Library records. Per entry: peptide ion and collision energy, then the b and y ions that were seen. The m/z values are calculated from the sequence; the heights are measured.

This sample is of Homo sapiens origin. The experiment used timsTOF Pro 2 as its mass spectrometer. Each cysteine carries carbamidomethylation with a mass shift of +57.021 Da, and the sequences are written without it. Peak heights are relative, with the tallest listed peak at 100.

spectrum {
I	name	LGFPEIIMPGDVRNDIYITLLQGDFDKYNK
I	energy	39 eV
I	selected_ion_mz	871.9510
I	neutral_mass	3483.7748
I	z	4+
Mass,I,ion
318.181,41,b(3)
407.708,43,y(6)++
415.234,42,b(4)
424.219,43,y(3)
465.222,50,y(7)++
544.277,24,b(5)
552.314,55,y(4)
557.762,100,y(9)++
614.304,71,y(10)++
657.361,41,b(6)
667.341,66,y(5)
670.846,51,y(11)++
713.382,43,b(13)++
770.403,59,b(14)++
770.445,44,b(7)
814.409,58,y(6)
884.459,24,b(16)++
929.436,52,y(7)
973.499,5,y(16)++
986.458,30,y(8)
1022.532,31,b(18)++
1073.056,21,b(19)++
1108.571,40,y(18)++
1114.516,32,y(9)
1129.598,92,b(20)++
1170.586,11,b(11)
1227.600,51,y(10)
1292.656,43,y(22)++
1340.684,33,y(11)
1441.732,33,y(12)
}

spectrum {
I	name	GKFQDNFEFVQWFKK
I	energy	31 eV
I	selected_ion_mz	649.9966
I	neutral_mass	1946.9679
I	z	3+
Mass,I,ion
304.681,65,y(4)++
333.192,10,b(3)
418.245,67,y(6)++
422.276,46,y(3)
461.251,33,b(4)
483.719,31,b(8)++
491.779,44,y(7)++
556.300,35,y(8)++
557.254,65,b(9)++
576.278,30,b(5)
606.788,33,b(10)++
608.355,28,y(4)
670.817,40,b(11)++
686.856,31,y(10)++
690.321,43,b(6)
736.414,100,y(5)
744.370,38,y(11)++
808.399,56,y(12)++
835.482,94,y(6)
837.389,60,b(7)
837.391,60,b(13)++
881.933,68,y(13)++
945.981,42,y(14)++
966.432,42,b(8)
982.551,54,y(7)
1111.594,51,y(8)
1113.500,73,b(9)
1212.568,19,b(10)
1487.732,22,y(11)
}

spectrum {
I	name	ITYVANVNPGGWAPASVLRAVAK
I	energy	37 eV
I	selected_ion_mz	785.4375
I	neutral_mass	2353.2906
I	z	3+
Mass,I,ion
388.255,56,y(4)
548.308,100,b(5)
662.351,45,b(6)
663.388,75,y(13)++
740.425,15,y(15)++
756.509,29,y(7)
761.419,29,b(7)
797.447,46,y(16)++
846.981,50,y(17)++
875.462,55,b(8)
904.002,60,y(18)++
914.578,26,y(9)
939.521,62,y(19)++
989.055,58,y(20)++
1011.631,34,y(10)
1019.547,5,b(20)++
1029.536,7,b(10)
1070.587,33,y(21)++
1082.668,27,y(11)
}

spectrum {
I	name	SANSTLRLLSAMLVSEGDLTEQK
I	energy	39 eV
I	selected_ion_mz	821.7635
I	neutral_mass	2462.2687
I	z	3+
Mass,I,ion
275.171,42,y(2)
360.151,28,b(4)
367.190,28,y(6)++
404.214,72,y(3)
460.222,48,y(8)++
505.262,97,y(4)
553.272,76,y(10)++
557.814,72,b(11)++
574.283,53,b(6)
618.346,41,y(5)
623.335,46,b(12)++
675.334,53,y(12)++
679.877,76,b(13)++
729.411,72,b(14)++
730.384,14,b(7)
733.373,54,y(6)
754.369,100,y(14)++
772.927,77,b(15)++
790.394,88,y(7)
843.468,67,b(8)
865.959,14,b(17)++
867.453,47,y(16)++
919.437,52,y(8)
923.472,61,b(18)++
945.504,23,y(17)++
956.552,90,b(9)
1002.046,17,y(18)++
1006.469,98,y(9)
1043.584,14,b(10)
1096.086,72,y(20)++
1105.537,70,y(10)
1114.621,45,b(11)
1153.107,35,y(21)++
1188.626,52,y(22)++
1218.621,32,y(11)
1245.662,69,b(12)
1358.746,34,b(13)
1420.699,50,y(13)
1457.814,15,b(14)
1544.846,33,b(15)
}

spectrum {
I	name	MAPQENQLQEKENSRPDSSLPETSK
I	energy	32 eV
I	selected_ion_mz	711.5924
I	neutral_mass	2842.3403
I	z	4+
Mass,I,ion
335.193,19,y(3)
428.196,30,b(4)
561.288,29,y(5)
608.812,63,y(11)++
773.871,100,y(14)++
837.918,77,y(15)++
902.440,49,y(16)++
912.424,24,b(8)
966.469,33,y(17)++
1208.583,56,y(21)++
}